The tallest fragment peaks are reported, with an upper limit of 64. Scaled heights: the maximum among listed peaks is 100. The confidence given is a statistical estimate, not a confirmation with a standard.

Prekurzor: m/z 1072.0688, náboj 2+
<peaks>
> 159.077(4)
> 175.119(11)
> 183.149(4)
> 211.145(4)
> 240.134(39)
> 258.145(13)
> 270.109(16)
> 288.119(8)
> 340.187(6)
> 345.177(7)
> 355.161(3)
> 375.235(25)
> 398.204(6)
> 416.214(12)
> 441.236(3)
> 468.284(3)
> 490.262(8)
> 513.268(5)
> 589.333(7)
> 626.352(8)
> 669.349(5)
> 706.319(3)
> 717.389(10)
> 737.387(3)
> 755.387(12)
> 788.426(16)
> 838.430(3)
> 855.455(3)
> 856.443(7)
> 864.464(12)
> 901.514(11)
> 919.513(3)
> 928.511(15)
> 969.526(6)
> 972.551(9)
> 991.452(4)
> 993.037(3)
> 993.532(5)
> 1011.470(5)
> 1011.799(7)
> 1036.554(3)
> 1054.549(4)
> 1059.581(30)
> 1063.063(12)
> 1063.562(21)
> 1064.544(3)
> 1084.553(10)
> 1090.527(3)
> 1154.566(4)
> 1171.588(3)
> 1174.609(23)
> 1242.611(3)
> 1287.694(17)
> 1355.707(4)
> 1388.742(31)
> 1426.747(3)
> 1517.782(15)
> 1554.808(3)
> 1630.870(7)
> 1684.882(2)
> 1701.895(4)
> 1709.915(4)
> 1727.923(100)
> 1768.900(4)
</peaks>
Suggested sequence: ASEKPLETLDSALAQVDSLR
Probability correct: 0.99
Also possible: none
Mass error: +2.9 ppm | Matched intensity: 92% | Backbone bonds with an ion: 18 of 19 | Protein match: Flagellin (GPY51_04415, A0A6L9JN54) | Protein positions: 264-283 | Organism: Photorhabdus laumondii | Observed mass: 2142.123 Da
Identified fragments:
* 159.08 = b2
* 175.12 = y1
* 183.15 = int. PL-CO
* 211.15 = int. PL
* 240.13 = int. EK-H2O
* 258.15 = int. EK
* 270.11 = b3-H2O
* 288.12 = b3
* 340.19 = int. PLE
* 345.18 = int. SEK
* 375.24 = y3
* 398.20 = b4-H2O
* 416.21 = b4
* 441.24 = int. PLET
* 468.28 = int. EKPL
* 490.26 = y4
* 513.27 = b5
* 589.33 = y5
* 626.35 = b6
* 669.35 = b13-H2O 2+
* 717.39 = y6
* 737.39 = b7-H2O
* 788.43 = y7
* 838.43 = b8-H2O
* 855.46 = y16-H2O 2+
* 856.44 = b8
* 864.46 = y16 2+
* 901.51 = y8
* 919.51 = y17-H2O 2+
* 928.51 = y17 2+
* 969.53 = b9
* 972.55 = y9
* 993.04 = y18 2+
* 993.53 = y18 2+ isotope
* 1036.55 = y19 2+
* 1059.58 = y10
* 1063.06 = precursor-H2O 2+
* 1063.56 = precursor-NH3 2+
* 1084.55 = b10
* 1154.57 = b11-NH3
* 1171.59 = b11
* 1174.61 = y11
* 1287.69 = y12
* 1355.71 = b13
* 1388.74 = y13
* 1426.75 = b14
* 1517.78 = y14
* 1554.81 = b15
* 1630.87 = y15
* 1709.92 = y16-H2O
* 1727.92 = y16
* 1768.90 = b17

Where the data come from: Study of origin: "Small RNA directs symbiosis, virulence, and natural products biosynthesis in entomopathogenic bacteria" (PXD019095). The origin of the sample is Photorhabdus laumondii. Peptides were generated by digestion with trypsin. Instrument: Q Exactive.